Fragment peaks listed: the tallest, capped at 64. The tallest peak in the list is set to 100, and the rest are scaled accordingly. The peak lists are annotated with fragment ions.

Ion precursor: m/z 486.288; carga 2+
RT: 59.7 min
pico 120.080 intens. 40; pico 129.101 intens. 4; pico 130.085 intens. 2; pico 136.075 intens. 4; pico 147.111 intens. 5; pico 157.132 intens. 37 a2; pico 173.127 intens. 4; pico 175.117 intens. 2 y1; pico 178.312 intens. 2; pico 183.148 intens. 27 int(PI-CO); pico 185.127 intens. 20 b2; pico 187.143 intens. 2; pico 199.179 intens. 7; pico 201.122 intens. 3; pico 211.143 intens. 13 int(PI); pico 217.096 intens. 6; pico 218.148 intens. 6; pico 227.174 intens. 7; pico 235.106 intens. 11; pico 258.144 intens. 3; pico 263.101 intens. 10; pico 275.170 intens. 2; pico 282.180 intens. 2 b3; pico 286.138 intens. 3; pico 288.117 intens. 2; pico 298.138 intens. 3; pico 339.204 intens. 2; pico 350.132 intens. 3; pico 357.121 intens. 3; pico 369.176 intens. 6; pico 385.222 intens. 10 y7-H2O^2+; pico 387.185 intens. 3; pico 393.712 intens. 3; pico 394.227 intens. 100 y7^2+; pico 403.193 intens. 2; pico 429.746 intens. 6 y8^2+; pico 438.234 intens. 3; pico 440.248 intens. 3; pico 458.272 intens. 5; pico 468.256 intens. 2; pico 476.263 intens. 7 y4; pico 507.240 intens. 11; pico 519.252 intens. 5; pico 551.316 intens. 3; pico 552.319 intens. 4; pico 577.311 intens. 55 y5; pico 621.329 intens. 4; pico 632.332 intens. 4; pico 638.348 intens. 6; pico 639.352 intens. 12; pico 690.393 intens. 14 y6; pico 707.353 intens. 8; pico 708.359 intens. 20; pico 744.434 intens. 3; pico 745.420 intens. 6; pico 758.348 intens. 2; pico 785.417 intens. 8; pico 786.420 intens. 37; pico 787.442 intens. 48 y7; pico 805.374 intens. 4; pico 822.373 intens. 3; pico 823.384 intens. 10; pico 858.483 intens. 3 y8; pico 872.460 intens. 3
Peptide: IAPITGMLR (confident)
Mods: none
Molecular formula: C43H78N12O11S
Backbone bonds with an ion: 6 of 8
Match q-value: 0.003
Residues whose order the peaks leave open: G6-L8

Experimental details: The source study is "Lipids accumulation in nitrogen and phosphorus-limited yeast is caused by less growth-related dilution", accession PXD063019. Species in the dataset: Yarrowia lipolytica and Rhodotorula toruloides. The sample: strain: IFO0880; material: cells; method: label-free data-dependent acquisition, Orbitrap Fusion Lumos. Proteins were subjected to digestion with trypsin. Frag. method: HCD.